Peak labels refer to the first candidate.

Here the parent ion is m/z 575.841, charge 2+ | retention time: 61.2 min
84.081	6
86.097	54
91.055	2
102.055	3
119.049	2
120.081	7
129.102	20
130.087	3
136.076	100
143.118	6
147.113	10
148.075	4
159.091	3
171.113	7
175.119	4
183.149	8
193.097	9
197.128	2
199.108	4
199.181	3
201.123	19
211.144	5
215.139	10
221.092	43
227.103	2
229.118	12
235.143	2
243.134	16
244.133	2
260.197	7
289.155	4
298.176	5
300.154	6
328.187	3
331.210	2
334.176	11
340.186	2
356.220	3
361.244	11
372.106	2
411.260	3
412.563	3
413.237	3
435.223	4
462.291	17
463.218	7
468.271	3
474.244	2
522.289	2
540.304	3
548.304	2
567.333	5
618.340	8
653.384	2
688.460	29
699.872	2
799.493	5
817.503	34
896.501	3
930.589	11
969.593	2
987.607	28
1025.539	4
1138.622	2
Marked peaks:
- y1, 147.113
- y2, 260.197
- y3, 361.244
- y4, 462.291
- y6, 688.460
- y7, 817.503
- y8, 930.589
- y9, 987.607
- b2, 221.092
- b3, 334.176
- b4, 463.218
- y1-H2O, 129.102
- y1-NH3, 130.087
- y7-H2O, 799.493
- y9-H2O, 969.593
- a2, 193.097
- a4, 435.223
- int. GL-CO, 143.118
- int. GL, 171.113
- int. LT-H2O, 197.128
- int. LT, 215.139
- int. LE, 243.134
- int. GLE, 300.154
- int. LEI, 356.220
- int. GLEI, 413.237
- imm K-NH3, 84.081
- imm L/I, 86.097
- imm E, 102.055
- imm Y, 136.076
Peptide call: YGLEILTTLK (confidence 99%)
Monoisotopic mass: 1149.6645 Da
Share of listed intensity explained: 76%
Organism: Psylliodes chrysocephalus
Residues whose order the peaks leave open: none

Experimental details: Species: Psylliodes chrysocephalus. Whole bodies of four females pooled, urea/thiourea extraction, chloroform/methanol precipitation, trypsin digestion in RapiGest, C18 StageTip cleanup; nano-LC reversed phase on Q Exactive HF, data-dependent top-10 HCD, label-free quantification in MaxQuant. Experimental condition: material: whole body, adult females (pool of 4). Cleaved with trypsin. Ions fragmented via HCD.